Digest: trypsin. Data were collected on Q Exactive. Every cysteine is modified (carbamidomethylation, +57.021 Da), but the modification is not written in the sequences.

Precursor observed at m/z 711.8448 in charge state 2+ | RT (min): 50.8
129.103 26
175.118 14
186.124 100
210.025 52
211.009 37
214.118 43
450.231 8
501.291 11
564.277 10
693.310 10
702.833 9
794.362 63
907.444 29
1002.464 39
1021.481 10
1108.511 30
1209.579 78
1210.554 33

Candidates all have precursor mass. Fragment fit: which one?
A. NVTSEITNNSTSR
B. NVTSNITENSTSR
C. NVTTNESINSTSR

It's B: NVTSNITENSTSR.

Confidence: 0.99
Annotation:
175.118 y1
186.124 a2
214.118 b2
450.231 y4
564.277 y5
693.310 y6
702.833 p-H2O^2
794.362 y7
907.444 y8
1021.481 y9
1108.511 y10
1209.579 y11